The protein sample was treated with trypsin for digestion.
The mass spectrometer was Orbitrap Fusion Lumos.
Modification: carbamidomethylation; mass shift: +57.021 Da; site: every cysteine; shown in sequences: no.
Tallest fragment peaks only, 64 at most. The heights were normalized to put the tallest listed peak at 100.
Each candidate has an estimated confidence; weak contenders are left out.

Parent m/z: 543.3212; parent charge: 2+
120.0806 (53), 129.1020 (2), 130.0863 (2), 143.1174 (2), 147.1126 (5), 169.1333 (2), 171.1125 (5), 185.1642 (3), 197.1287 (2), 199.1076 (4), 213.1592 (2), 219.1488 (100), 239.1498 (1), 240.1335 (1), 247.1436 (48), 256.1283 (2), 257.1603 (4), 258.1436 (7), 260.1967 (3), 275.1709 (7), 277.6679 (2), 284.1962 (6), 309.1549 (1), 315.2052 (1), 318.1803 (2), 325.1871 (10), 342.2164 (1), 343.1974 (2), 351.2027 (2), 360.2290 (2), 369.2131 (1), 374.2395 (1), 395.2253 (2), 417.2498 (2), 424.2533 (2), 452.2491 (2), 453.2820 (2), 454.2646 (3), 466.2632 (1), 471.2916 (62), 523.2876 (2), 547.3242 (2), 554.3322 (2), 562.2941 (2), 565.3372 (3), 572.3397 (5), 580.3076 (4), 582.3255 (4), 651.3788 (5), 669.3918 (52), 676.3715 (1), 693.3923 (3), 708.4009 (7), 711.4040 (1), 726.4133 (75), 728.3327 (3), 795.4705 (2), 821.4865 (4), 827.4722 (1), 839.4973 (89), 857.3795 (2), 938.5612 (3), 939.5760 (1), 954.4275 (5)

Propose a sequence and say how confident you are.
FVLGPTPVQK
Estimated confidence: 99%
Could also be: none found

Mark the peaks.
- immonium F, 120.08
- y1-H2O, 129.10
- y1-NH3, 130.09
- int LG-CO, 143.12
- y1, 147.11
- int PV-CO, 169.13
- int LG, 171.11
- int VL-CO, 185.16
- int PV, 197.13
- int PT, 199.11
- int VL, 213.16
- a2, 219.15
- b2, 247.14
- int GPT, 256.13
- y2-H2O, 257.16
- y2-NH3, 258.14
- y2, 275.17
- y5-H2O^2, 277.67
- int PVQ, 325.19
- b3-H2O, 342.22
- b3, 360.23
- int LGPT, 369.21
- y3, 374.24
- int PTPV, 395.23
- b4, 417.25
- y4-H2O, 453.28
- y4-NH3, 454.26
- y4, 471.29
- int PTPVQ, 523.29
- y5-H2O, 554.33
- y5, 572.34
- y6-H2O, 651.38
- y6, 669.39
- y7-H2O, 708.40
- y7, 726.41
- y8-H2O, 821.49
- y8, 839.50
- y9, 938.56

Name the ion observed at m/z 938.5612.
At m/z 938.5612: y9, corresponding to the last 9 residues (VLGPTPVQK), charge 1+.

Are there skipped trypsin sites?
No site was missed.

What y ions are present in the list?
y1, y2, y3, y4, y5, y6, y7, y8 and y9.